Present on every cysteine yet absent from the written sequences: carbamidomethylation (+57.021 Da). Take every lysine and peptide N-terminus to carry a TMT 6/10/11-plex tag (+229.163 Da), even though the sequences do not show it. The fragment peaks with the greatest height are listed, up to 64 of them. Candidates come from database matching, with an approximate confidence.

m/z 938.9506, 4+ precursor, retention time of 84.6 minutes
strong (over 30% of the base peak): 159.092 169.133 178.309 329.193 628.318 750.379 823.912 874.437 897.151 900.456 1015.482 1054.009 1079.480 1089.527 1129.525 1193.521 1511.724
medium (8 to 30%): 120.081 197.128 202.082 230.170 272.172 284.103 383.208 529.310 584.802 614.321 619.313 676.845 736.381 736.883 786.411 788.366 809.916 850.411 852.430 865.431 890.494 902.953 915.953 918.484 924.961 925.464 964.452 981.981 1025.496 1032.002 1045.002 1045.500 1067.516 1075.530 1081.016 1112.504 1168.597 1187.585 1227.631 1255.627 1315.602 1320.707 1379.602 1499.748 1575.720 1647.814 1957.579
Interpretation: YRPASSYNSPFFTTNSGAPVWNN[+0.9840]NSSM[+15.9949]TVGPR (90%) / YRPASSYNSPFFTTNSGAPVWNNN[+0.9840]SSM[+15.9949]TVGPR (5%)
Same sequence; the site is what is uncertain.
Mods: deamidation on N23 and oxidation on M27
Molecular formula: C162[13C]4H243N44[15N]O53S
Precursor error: +5.5 ppm
Backbone bonds with an ion: 19 of 31
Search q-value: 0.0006
Fragment ions for the leading candidate: imm. F 120.08 | imm. W 159.09 | int(PV-CO) 169.13 | int(PV) 197.13 | int(NS) 202.08 | cleaved tag 230.17 | y2 272.17 | y3 329.19 | int(PVW) 383.21 | y5 529.31 | b8^2 584.80 | b9-H2O^2 619.31 | b9^2 628.32 | b10^2 676.85 | b11^2 750.38 | y8-CH4SO 786.41 | y14^2 788.37 | b12^2 823.91 | y8 850.41 | b13-H2O^2 865.43 | b13^2 874.44 | y9-CH4SO 900.46 | b14-H2O^2 915.95 | b14^2 924.96 | b14^2 M+1 925.46 | y9 964.45 | b15^2 981.98 | y10-CH4SO 1015.48 | b16^2 1025.50 | b17-H2O^2 1045.00 | b17-NH3^2 1045.50 | b17^2 1054.01 | y10 1079.48 | b18-NH3^2 1081.02 | b18^2 1089.53 | y11-CH4SO 1129.53 | b8 1168.60 | b20^2 1187.59 | y11 1193.52 | a9 1227.63 | b9 1255.63 | y12-CH4SO 1315.60 | y12 1379.60 | b11 1499.75 | y14-CH4SO 1511.72 | y14 1575.72

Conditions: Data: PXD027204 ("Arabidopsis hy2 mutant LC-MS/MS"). Sampled organism(s): Arabidopsis thaliana. Digestion enzyme: trypsin. Instrument = Orbitrap Fusion Lumos; fragmentation = HCD.